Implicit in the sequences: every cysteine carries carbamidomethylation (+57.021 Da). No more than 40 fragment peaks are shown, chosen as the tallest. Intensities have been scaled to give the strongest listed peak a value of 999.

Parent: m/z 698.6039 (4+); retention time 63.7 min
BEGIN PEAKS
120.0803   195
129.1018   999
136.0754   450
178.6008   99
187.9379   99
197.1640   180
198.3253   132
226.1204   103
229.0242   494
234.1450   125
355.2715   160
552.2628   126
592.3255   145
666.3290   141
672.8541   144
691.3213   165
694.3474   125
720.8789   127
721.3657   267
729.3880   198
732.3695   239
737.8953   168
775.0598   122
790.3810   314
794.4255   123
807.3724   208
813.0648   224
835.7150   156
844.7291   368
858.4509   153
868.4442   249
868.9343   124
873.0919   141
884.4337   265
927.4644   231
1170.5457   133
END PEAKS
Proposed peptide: KLLPLNDCRYALYDATYETKESK (confidence 0.90)
Chemical formula: C124H195N31O40S; Matched intensity: 47%; Cleavages seen: 9 of 22; Order not shown by the fragments: K1-L3, L5-A11, Y13-D14, A15-T16, T19-E21, S22-K23
Annotation: y1-H2O at 129.10, immonium Y at 136.08, y2 at 234.15, b3 at 355.27, y5 at 592.33, b11^2+ at 672.85, p-NH3^4+ at 694.35, b12-NH3^2+ at 720.88, y6 at 721.37, b12^2+ at 729.39, y20^3+ at 813.06, b14^2+ at 868.44, y7 at 884.43, y19^2+ at 1170.55

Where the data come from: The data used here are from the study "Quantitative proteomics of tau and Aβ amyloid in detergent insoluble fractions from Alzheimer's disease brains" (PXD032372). Organism(s): Homo sapiens. Experimental condition: material: frontal cortex; clinical group: Alzheimer's disease. Proteolysis: Lys-N. Mass spectrometer: Orbitrap Eclipse. Fragmentation method: HCD.